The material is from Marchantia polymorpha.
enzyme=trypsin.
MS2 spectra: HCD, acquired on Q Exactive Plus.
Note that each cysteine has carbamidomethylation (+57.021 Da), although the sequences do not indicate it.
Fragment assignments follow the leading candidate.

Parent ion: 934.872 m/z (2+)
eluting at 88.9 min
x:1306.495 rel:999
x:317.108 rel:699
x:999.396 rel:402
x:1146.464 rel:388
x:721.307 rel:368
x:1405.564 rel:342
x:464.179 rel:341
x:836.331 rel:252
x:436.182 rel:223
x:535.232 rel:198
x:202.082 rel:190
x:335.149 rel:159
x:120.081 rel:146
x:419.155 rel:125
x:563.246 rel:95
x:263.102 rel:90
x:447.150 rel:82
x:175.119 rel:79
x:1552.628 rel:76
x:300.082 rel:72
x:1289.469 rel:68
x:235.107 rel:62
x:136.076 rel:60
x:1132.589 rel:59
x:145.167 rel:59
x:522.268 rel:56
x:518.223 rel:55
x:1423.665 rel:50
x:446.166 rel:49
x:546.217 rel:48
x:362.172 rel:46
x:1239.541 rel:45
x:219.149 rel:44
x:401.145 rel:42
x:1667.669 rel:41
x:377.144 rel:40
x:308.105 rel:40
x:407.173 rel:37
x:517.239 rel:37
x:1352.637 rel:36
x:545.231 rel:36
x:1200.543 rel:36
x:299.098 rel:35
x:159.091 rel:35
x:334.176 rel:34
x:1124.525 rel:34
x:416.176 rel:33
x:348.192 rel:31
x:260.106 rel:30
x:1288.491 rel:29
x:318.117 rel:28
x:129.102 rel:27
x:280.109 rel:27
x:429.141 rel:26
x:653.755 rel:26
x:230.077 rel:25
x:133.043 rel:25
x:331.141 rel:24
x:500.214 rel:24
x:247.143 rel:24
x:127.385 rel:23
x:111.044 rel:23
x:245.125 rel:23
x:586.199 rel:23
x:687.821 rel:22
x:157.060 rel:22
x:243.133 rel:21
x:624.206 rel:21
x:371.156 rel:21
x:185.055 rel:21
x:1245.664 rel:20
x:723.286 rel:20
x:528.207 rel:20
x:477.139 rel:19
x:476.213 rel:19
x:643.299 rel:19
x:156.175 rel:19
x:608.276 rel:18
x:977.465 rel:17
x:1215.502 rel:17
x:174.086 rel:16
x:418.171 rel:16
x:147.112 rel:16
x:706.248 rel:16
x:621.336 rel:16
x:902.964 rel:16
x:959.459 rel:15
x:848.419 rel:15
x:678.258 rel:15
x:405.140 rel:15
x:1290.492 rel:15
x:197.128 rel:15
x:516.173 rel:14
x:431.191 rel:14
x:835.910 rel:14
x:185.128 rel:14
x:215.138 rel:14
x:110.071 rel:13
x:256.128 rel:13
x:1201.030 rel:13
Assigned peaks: imm F (120.08), imm C(cam) (133.04), imm Y (136.08), imm W (159.09), a2 (174.09), y1 (175.12), b2-NH3 (185.06), b2 (202.08), internal-FV-CO (219.15), internal-ND (230.08), internal-DF-CO (235.11), internal-FV (247.14), internal-VC (260.11), internal-DF (263.10), internal-CF-CO (280.11), b3-H2O (299.10), b3-NH3 (300.08), internal-CF (308.11), b3 (317.11), y2 (335.15), internal-DFV (362.17), internal-NDF (377.14), internal-FVC (407.17), a4 (436.18), b4-H2O (446.17), b4-NH3 (447.15), b4 (464.18), internal-NDFV (476.21), y4 (535.23), b5-H2O (545.23), b5-NH3 (546.22), b5 (563.25), internal-CFYD (586.20), y9++ (653.76), b6-NH3 (706.25), y5 (721.31), y6 (836.33), y7 (999.40), y8 (1146.46), y9-H2O (1288.49), y9-NH3 (1289.47), y9 (1306.50), b11 (1405.56), y11 (1552.63), y12 (1667.67)
Candidate peptides:
* SNDFVCFYDWAECR: almost certain
Chemical formula: C82H109N21O26S2; Bond coverage: 12 of 13; Precursor neutral mass: 1867.729 Da
Looks chimeric with: LAYVALDFEQELDTSR, charge 2, m/z 935.47; its peaks: b2 (185.13), b3 (348.19), y9 (1124.53), y10 (1239.54), y11 (1352.64), y12 (1423.67)